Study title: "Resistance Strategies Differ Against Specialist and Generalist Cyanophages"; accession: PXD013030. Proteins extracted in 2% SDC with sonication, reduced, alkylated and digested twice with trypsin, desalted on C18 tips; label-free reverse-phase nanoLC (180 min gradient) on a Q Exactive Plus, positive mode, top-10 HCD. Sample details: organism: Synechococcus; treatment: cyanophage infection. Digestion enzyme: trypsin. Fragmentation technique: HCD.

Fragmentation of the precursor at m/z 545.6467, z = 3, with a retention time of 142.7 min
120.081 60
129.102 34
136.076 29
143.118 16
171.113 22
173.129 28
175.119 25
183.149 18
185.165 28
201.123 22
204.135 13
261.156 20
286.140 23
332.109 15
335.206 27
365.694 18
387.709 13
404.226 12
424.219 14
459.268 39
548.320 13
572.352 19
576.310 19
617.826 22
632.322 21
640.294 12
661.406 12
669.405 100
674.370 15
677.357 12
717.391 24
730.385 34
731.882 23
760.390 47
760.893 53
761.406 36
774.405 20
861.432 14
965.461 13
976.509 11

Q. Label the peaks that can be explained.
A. y1 = 175.119, y3 = 404.226, y5 = 576.310, y6 = 677.357, y7 = 774.405, y7^2 = 387.709, b5 = 548.320, b6 = 661.406, a2 = 183.149

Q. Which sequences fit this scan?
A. IPSLHLLSPTTATQR
Probability: 99%

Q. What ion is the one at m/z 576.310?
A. m/z 576.310 is y5: the last 5 residues (TATQR), charge 1+.

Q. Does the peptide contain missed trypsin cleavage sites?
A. Zero missed sites.

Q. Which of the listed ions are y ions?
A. y1, y3, y5, y6 and y7.

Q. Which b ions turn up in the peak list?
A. b5 and b6.